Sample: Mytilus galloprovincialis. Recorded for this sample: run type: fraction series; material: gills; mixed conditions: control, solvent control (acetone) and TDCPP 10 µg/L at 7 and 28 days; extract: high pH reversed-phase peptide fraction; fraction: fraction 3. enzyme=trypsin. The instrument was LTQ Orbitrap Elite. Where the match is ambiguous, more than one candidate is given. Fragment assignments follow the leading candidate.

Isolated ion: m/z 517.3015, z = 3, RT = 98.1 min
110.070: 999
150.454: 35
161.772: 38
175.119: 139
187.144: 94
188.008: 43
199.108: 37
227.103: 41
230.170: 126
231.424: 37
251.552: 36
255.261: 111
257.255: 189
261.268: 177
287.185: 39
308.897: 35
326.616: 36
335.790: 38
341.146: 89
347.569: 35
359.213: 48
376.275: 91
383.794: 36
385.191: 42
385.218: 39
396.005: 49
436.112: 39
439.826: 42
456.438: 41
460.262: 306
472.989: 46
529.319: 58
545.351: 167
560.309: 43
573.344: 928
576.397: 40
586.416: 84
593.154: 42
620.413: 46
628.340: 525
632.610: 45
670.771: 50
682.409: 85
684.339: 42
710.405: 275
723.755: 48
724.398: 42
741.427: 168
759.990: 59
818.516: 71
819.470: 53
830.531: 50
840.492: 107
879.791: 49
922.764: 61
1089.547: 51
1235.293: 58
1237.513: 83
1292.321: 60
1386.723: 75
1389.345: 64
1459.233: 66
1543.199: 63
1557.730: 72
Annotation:
110.070  immonium H
175.119  y1
199.108  int(PE-CO)
227.103  int(PE)
230.170  intact tag
341.146  int(PEN)
359.213  b1
385.218  y3-NH3
460.262  b2
545.351  a3
573.344  b3
628.340  y5
682.409  a4
710.405  b4
724.398  y6-NH3
741.427  y6
840.492  y7
Proposed peptide: [TMT6plex]-ETIHVIPENLR
P(correct): 99%
Next best: none found
Mods: a TMT 6/10/11-plex tag on the N-terminus; Elemental formula: C66[13C]4H117N18[15N]O20; Calculated monoisotopic mass: 1548.8827 Da; Matched intensity: 60%; Backbone bonds with an ion: 7 of 10; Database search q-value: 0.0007; Neutral mass: 1548.883 Da